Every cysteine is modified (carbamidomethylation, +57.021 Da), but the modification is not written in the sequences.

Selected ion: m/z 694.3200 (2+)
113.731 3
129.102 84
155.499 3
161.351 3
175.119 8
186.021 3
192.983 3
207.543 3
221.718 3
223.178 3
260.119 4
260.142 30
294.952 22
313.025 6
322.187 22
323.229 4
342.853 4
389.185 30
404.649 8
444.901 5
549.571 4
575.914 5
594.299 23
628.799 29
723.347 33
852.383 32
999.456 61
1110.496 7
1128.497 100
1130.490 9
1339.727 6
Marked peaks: 175.119: y1, 594.299: y5, 723.347: y6, 852.383: y7, 999.456: y8, 1128.497: y9, 628.799: y10^2+, 260.142: b2, 389.185: b3
Potential peptides:
1) MKEFQ[Deamidated]EANYAR (secure, 99%)
Modifications: deamidation on Q5
Chemical formula: C60H90N16O20S
Protein match: Polyhomeotic-like protein 1 (PHC1, P78364)
Position in protein: 842-852
Taxon: Homo sapiens
Precursor neutral mass: 1386.625 Da

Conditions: The sample under study is from Homo sapiens. Proteolysis: trypsin. Fragmentation mode: HCD.